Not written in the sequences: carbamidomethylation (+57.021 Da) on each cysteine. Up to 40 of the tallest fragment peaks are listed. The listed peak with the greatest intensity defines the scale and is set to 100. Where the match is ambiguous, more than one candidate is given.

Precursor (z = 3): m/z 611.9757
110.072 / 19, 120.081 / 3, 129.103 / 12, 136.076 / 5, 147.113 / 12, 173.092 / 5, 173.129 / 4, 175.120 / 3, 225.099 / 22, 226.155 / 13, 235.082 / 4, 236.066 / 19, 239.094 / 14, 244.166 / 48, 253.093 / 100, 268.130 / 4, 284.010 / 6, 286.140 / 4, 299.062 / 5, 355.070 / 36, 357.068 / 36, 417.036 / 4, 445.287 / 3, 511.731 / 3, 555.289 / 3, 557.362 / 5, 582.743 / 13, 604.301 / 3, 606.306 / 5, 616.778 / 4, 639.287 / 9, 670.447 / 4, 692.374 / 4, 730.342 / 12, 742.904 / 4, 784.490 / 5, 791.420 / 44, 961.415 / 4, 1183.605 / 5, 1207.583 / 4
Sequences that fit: {"DHPTSITCHN(+0.98)ILSLPK": "99%"}
Elemental formula: C79H128N22O26S; Monoisotopic mass: 1832.9091 Da; Matched intensity: 67%; Bond coverage: 8 of 15; Protein's organism: Homo sapiens; Measured neutral mass: 1832.905 Da; Residues the ladder does not order: D1-H2, S5-I6, T7-N10, L12-L14
Explained peaks: 110.072 (imm. H); 129.103 (y1-H2O); 147.113 (y1); 225.099 (a2); 226.155 (y2-H2O); 235.082 (b2-H2O); 244.166 (y2); 253.093 (b2); 268.130 (internal-PTS-H2O); 286.140 (internal-PTS); 557.362 (y5); 582.743 (b10++); 606.306 (prec-NH3+++); 639.287 (b11++); 670.447 (y6); 692.374 (y12++); 730.342 (b13-H2O++); 742.904 (y13++); 791.420 (y14++); 1183.605 (y10)

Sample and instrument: The sample is from Homo sapiens. The proteins were cleaved with trypsin. Fragmented using HCD.